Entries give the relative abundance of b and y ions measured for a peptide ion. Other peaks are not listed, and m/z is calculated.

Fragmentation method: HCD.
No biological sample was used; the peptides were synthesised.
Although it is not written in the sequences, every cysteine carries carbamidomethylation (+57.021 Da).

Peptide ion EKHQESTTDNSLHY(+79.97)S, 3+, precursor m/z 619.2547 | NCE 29
106.050  2 "y1"
258.145  4 "b2"
326.656  6 "b5(2+)"
349.080  21 "y2"
370.172  4 "b6(2+)"
395.204  5 "b3"
400.652  6 "y6(2+)"
420.696  11 "b7(2+)"
458.166  10 "y7(2+)"
471.220  20 "b8(2+)"
486.138  53 "y3"
508.690  26 "y8(2+)"
523.262  11 "b4"
528.733  45 "b9(2+)"
559.214  3 "y9(2+)"
585.755  21 "b10(2+)"
599.223  48 "y4"
629.271  11 "b11(2+)"
652.305  17 "b5"
686.255  75 "y5"
739.337  12 "b6"
754.342  6 "b13(2+)"
799.810  11 "y13(2+)"
800.297  100 "y6"
840.385  14 "b7"
915.324  92 "y7"
1016.372  61 "y8"
1056.459  13 "b9"
1117.420  13 "y9"
1204.452  5 "y10"

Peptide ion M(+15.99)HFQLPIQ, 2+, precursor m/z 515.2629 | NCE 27
147.076  82 "y1"
260.160  5 "y2"
285.102  8 "b2"
337.160  6 "b5(2+)"
357.213  35 "y3"
385.686  29 "b6(2+)"
432.170  7 "b3"
560.229  21 "b4"
673.313  100 "b5"
770.365  5 "b6"
883.449  46 "b7"

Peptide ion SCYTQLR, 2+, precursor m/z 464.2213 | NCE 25
175.119  4 "y1"
248.070  38 "b2"
288.203  4 "y2"
340.690  1 "y5(2+)"
411.133  3 "b3"
416.262  7 "y3"
420.705  12 "y6(2+)"
512.181  1 "b4"
517.309  31 "y4"
680.373  100 "y5"
840.403  2 "y6"

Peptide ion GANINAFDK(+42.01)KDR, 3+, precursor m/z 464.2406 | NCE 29
129.066  35 "b2"
175.119  15 "y1"
243.109  25 "b3"
290.146  13 "y2"
294.677  27 "y4(2+)"
352.190  6 "y5(2+)"
356.193  2 "b4"
418.241  9 "y3"
425.725  28 "y6(2+)"
461.243  54 "y7(2+)"
518.265  100 "y8(2+)"
574.807  35 "y9(2+)"
588.346  21 "y4"
631.828  41 "y10(2+)"
703.373  35 "y5"
850.442  41 "y6"
921.479  24 "y7"
1035.522  34 "y8"

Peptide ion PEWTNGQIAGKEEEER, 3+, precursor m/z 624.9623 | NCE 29
175.119  13 "y1"
227.103  59 "b2"
304.162  11 "y2"
410.196  3 "y6(2+)"
413.182  11 "b3"
433.204  6 "y3"
438.707  8 "y7(2+)"
474.225  11 "y8(2+)"
514.230  6 "b4"
530.767  6 "y9(2+)"
562.247  10 "y4"
594.796  3 "y10(2+)"
623.307  13 "y11(2+)"
628.273  3 "b5"
680.329  25 "y12(2+)"
685.294  2 "b6"
691.289  19 "y5"
730.852  48 "y13(2+)"
785.363  3 "b14(2+)"
813.353  11 "b7"
823.892  100 "y14(2+)"
876.406  33 "y7"
888.413  40 "y15(2+)"
926.437  5 "b8"
947.443  38 "y8"
1060.527  13 "y9"
1245.607  3 "y11"
1359.650  3 "y12"

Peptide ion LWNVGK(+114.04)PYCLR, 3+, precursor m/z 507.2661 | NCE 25
175.119  3 "y1"
300.171  29 "b2"
354.679  39 "y5(2+)"
406.724  8 "b6(2+)"
414.214  11 "b3"
448.234  8 "y3"
504.258  13 "y7(2+)"
513.282  22 "b4"
553.792  11 "y8(2+)"
570.303  5 "b5"
610.814  28 "y9(2+)"
703.854  19 "y10(2+)"
708.350  100 "y5"
812.441  10 "b6"
1007.509  12 "y7"

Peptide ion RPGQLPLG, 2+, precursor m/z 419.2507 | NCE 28
189.123  2 "y2"
220.124  3 "b4(2+)"
254.161  3 "b2"
276.666  11 "b5(2+)"
286.176  21 "y3"
325.193  29 "b6(2+)"
381.735  1 "b7(2+)"
399.260  1 "y4"
439.241  21 "b4"
552.325  100 "b5"
762.462  2 "b7"